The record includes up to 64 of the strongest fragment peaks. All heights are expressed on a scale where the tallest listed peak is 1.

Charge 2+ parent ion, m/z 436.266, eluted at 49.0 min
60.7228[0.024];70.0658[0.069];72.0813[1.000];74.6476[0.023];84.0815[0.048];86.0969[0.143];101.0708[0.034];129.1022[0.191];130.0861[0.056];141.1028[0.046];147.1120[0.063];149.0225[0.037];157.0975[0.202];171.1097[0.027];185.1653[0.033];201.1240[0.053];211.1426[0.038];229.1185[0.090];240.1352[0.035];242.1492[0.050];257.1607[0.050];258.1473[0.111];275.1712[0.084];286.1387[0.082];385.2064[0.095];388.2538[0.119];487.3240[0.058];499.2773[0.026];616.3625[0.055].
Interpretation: VGVEVLQK, probability 99%
Modifications: none; Chemical formula: C39H70N10O12; Share of listed intensity explained: 88%; Backbone bonds with an ion: 6 of 7; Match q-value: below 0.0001; Neutral mass: 870.517 Da; Order taken from the database: V1-G2
Peak annotations:
| m/z | ion |
|---|---|
| 72.08 | imm V |
| 84.08 | imm K-NH3 |
| 86.10 | imm L/I |
| 101.07 | imm Q |
| 129.10 | a2 |
| 130.09 | y1-NH3 |
| 147.11 | y1 |
| 157.10 | b2 |
| 201.12 | internal VE-CO |
| 229.12 | internal VE |
| 242.15 | internal LQ |
| 257.16 | y2-H2O |
| 258.15 | y2-NH3 |
| 275.17 | y2 |
| 286.14 | internal GVE |
| 385.21 | b4 |
| 388.25 | y3 |
| 487.32 | y4 |
| 616.36 | y5 |

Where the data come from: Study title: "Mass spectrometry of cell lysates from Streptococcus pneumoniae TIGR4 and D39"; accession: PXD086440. The study's record names Streptococcus pneumoniae TIGR4 and Streptococcus pneumoniae D39. The peptides result from digestion with trypsin. Mass spectrometer used: Q Exactive HF.